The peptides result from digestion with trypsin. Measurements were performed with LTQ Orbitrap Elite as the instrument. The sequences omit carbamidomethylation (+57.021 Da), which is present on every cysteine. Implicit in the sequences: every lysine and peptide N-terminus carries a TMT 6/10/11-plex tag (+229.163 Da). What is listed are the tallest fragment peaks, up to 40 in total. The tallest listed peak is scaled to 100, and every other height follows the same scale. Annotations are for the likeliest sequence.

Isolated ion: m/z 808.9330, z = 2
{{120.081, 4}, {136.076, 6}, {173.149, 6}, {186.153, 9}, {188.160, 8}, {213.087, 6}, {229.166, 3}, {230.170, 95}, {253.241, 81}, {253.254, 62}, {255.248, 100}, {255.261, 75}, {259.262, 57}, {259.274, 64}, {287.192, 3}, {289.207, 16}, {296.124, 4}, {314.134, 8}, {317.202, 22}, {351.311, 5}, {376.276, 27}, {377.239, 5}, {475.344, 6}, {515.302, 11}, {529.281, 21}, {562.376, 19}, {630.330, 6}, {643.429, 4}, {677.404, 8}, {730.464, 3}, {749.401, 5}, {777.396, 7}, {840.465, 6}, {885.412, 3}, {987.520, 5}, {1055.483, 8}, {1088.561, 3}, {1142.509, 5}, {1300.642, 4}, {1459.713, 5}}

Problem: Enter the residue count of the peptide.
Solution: It has 10 residues.

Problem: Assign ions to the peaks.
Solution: y1 +K = 376.276; y2 +V = 475.344; y3 +S = 562.376; y4 +D = 677.404; y5 +Y = 840.465; b1 +S = 317.202; b3 +PD = 529.281; b4 +T = 630.330; b5 +F = 777.396; b7 +YD = 1055.483; b8 +S = 1142.509; a1 = 289.207; a5 = 749.401; int. PDT-H2O = 296.124; int. PDT = 314.134; imm F = 120.081; imm Y = 136.076; cleaved tag = 230.170

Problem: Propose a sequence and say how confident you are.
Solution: {"SPDTFYDSVK": "confident"}

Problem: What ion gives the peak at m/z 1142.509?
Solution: The peak at m/z 1142.509 is the ion b8, which here means the first 8 residues (SPDTFYDS), charge 1+.

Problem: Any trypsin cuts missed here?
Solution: None were missed.

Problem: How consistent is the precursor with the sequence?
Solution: m/z (calc) = 808.9322; error = +0.9 ppm.

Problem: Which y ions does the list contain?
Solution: y1, y2, y3, y4 and y5.